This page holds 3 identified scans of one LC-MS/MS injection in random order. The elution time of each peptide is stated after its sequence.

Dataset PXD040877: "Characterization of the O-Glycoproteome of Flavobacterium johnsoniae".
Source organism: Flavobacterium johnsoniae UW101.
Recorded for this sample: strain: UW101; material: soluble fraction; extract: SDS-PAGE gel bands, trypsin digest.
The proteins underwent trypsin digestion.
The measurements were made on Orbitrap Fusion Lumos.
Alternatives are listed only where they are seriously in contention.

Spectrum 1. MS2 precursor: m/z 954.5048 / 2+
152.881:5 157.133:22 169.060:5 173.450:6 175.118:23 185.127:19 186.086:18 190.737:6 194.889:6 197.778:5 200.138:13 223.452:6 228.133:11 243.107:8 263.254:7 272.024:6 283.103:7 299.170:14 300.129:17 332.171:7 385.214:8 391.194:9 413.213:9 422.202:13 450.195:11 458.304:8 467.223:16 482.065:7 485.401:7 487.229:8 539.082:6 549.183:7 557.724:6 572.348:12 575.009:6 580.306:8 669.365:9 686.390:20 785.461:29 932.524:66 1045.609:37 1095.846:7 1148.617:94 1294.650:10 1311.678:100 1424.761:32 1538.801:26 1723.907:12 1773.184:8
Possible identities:
1. AIGQNLYCIFVNNGLLR, very high
Assignments: 157.133 a2+; 175.118 y1+; 185.127 b2+; 186.086 GQ internal; 200.138 NL-CO internal; 228.133 NL internal; 243.107 QN internal; 299.170 IGQ internal; 300.129 GQN internal; 391.194 NLY internal; 413.213 IGQN internal; 458.304 y4+; 467.223 b5-NH3+; 572.348 y5+; 580.306 b6-NH3+; 669.365 y6-NH3+; 686.390 y6+; 785.461 y7+; 932.524 y8+; 1045.609 y9+; 1148.617 y10+; 1294.650 y11-NH3+; 1311.678 y11+; 1424.761 y12+; 1538.801 y13+
RT: 54.4 min

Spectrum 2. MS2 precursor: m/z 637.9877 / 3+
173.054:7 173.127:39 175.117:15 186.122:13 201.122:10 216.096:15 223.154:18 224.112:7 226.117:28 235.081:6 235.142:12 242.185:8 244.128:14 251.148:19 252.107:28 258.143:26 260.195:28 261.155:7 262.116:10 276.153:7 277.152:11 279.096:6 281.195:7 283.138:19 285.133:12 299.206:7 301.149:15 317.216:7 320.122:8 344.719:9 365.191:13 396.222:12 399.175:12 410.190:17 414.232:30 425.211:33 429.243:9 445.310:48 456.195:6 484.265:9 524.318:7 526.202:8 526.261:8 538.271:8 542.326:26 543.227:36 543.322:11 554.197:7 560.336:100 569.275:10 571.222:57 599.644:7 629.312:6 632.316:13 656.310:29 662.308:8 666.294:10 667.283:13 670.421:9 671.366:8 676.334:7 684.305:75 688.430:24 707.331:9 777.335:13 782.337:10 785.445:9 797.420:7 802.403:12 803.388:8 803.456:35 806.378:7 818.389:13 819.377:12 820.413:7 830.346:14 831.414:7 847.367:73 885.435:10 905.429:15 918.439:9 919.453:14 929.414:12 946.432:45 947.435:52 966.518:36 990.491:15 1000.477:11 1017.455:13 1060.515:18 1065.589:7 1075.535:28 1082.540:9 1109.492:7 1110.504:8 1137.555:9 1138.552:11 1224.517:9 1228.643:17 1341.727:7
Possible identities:
1. DGFNHIYVYDKN(deam)GKLK, very high
Assignments: 173.054 b2+; 186.122 GK internal; 223.154 HI-CO internal; 224.112 NH-CO internal; 242.185 y2-H2O+; 244.128 DK internal; 251.148 HI internal; 252.107 NH internal; 260.195 y2+; 262.116 FN internal; 277.152 IY internal; 279.096 YD internal; 299.206 GKL internal; 301.149 KN(deam)G internal; 320.122 b3+; 344.719 y6++; 365.191 NHI internal; 399.175 FNH internal; 414.232 N(deam)GKL internal; 429.243 KN(deam)GK internal; 445.310 y4+; 456.195 GFNH internal; 543.227 a5+; 554.197 b5-NH3+; 560.336 y5+; 571.222 b5+; 599.644 y15+++; 632.316 precursor-NH3+++; 656.310 a6+; 666.294 b6-H2O+; 667.283 b6-NH3+; 671.366 y11++; 684.305 b6+; 688.430 y6+; 785.445 y7-H2O+; 803.456 y7+; 819.377 a7+; 830.346 b7-NH3+; 847.367 b7+; 918.439 a8+; 929.414 b8-NH3+; 946.432 b8+; 947.435 b8+ isotope; 966.518 y8+; 1065.589 y9+; 1109.492 b9+; 1110.504 b9+ isotope; 1224.517 b10+; 1228.643 y10+; 1341.727 y11+
RT: 26.3 min

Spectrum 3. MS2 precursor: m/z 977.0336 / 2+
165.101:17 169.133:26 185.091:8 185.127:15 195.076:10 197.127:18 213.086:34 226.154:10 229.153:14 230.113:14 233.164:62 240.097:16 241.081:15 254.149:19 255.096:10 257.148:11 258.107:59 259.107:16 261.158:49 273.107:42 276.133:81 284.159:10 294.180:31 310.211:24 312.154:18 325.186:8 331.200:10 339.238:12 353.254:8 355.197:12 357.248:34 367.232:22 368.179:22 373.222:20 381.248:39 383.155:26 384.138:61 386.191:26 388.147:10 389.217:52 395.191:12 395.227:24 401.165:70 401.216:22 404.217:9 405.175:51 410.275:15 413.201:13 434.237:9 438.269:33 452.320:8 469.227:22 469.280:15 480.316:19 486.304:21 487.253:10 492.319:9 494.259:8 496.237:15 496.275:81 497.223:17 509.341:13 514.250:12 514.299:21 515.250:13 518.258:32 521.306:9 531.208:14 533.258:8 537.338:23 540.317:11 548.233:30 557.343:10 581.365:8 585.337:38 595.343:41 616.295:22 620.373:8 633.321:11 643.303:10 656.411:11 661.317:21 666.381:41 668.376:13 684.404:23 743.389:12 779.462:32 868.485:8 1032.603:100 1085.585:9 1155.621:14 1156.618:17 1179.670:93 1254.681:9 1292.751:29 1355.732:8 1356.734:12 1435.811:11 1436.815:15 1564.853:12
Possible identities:
1. IFQEE(me)IFGPVLAVTTFK, high
Assignments: 233.164 a2+; 254.149 GPV internal; 261.158 b2+; 294.180 y2+; 310.211 PVL internal; 367.232 GPVL internal; 368.179 EE(me)I-H2O internal; 381.248 PVLA internal; 383.155 QEE(me)-H2O internal; 386.191 EE(me)I internal; 389.217 b3+; 395.227 y3+; 401.165 QEE(me) internal; 401.216 FGPV internal; 404.217 E(me)IF internal; 405.175 FQE internal; 480.316 PVLAV internal; 496.275 y4+; 514.250 QEE(me)I internal; 518.258 b4+; 533.258 EE(me)IF internal; 548.233 FQEE(me) internal; 581.365 PVLAVT internal; 595.343 y5+; 633.321 a5+; 643.303 b5-H2O+; 661.317 b5+; 666.381 y6+; 779.462 y7+; 1032.603 y10+; 1179.670 y11+; 1292.751 y12+; 1435.811 y13+; 1436.815 y13+ isotope; 1564.853 y14+
RT: 49.3 min